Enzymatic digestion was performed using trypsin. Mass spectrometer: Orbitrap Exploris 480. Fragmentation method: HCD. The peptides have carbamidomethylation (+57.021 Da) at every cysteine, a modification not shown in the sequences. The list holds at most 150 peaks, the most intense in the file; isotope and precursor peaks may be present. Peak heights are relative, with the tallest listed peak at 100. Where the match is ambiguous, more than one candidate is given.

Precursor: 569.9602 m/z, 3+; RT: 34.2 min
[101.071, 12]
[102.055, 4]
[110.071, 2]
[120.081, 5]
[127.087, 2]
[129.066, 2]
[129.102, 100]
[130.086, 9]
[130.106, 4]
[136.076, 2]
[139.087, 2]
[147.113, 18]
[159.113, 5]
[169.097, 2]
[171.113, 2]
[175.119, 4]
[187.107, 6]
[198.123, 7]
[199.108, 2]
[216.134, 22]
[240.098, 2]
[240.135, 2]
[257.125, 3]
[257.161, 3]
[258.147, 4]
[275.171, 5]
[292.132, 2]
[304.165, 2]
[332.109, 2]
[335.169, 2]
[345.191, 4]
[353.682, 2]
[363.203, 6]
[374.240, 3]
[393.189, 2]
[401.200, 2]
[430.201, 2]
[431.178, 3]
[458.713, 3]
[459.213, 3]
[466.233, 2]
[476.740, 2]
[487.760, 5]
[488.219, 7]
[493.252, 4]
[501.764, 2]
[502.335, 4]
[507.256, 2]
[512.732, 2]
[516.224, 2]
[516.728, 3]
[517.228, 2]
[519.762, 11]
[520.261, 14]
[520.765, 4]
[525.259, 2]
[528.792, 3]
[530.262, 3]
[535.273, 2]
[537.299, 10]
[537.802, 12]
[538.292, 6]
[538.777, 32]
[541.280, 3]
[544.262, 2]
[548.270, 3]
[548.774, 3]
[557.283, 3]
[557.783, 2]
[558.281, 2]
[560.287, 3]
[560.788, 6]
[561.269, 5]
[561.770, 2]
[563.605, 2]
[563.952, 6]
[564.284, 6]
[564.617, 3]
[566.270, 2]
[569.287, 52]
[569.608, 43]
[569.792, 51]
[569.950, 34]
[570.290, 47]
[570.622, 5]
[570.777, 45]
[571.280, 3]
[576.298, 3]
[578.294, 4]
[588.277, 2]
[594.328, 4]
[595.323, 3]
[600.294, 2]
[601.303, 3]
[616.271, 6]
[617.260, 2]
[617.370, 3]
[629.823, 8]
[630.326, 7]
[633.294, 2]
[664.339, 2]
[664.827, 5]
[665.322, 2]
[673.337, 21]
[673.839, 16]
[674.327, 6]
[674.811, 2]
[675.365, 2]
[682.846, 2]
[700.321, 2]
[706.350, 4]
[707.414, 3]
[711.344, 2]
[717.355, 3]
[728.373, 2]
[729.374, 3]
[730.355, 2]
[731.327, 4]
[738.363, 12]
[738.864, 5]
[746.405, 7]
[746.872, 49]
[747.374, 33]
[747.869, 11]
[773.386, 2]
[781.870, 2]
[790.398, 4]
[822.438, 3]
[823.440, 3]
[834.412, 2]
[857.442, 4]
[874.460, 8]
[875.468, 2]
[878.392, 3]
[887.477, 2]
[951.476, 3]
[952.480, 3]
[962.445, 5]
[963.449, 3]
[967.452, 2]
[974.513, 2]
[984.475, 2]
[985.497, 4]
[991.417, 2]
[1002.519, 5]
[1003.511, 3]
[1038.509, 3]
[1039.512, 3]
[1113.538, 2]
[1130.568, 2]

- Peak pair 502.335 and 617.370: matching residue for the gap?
  With a residue mass of 115.027, aspartate (D) matches the gap of 115.035.

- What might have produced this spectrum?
  SKFSGAQQQEDKVQK
Est. probability: 99%
Could also be: none close

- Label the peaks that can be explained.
  101.07 -> Q immonium | 102.06 -> E immonium | 120.08 -> F immonium | 129.07 -> int(GA) | 129.10 -> y1-H2O | 130.09 -> y1-NH3 | 130.11 -> y1-H2O 13C | 147.11 -> y1 | 198.12 -> b2-H2O | 199.11 -> b2-NH3 | 216.13 -> b2 | 257.13 -> int(QQ) | 257.16 -> y2-H2O | 258.15 -> y2-NH3 | 275.17 -> y2 | 292.13 -> int(FSG) | 345.19 -> b3-H2O | 353.68 -> b7++ | 363.20 -> b3 | 374.24 -> y3 | 493.25 -> y8-NH3++ | 501.76 -> y8++ | 502.34 -> y4 | 507.26 -> b5 | 557.28 -> y9-NH3++ | 557.78 -> y9-NH3++ 13C | 558.28 -> y9-NH3++ 13C2 | 560.29 -> b6-H2O | 561.27 -> b6-NH3 | 563.95 -> p-H2O+++ | 564.28 -> p-H2O+++ 13C | 564.62 -> p-H2O+++ 13C2 | 578.29 -> b6 | 617.37 -> y5 | 629.82 -> y11++ | 630.33 -> y11++ 13C | 664.34 -> y12-H2O++ | 664.83 -> y12-NH3++ | 673.34 -> y12++ | 673.84 -> y12++ 13C | 706.35 -> b7 | 717.36 -> b13++ | 729.37 -> y6-NH3 | 738.36 -> y13-NH3++ | 738.86 -> y13-NH3++ 13C | 746.41 -> y6 | 746.87 -> y13++ | 747.37 -> y13++ 13C | 747.87 -> y13++ 13C2 | 834.41 -> b8 | 857.44 -> y7-NH3 | 874.46 -> y7 | 875.47 -> y7 13C | 985.50 -> y8-NH3 | 1002.52 -> y8 | 1130.57 -> y9
Apparently also in the isolation window: VSEDIKTAM(+15.99)K (2+), giving 187.11 -> b2 | 431.18 -> b4 | 466.23 -> y4 | 544.26 -> b5 | 594.33 -> y5 | 707.41 -> y6 | 822.44 -> y7 | 951.48 -> y8 | 1038.51 -> y9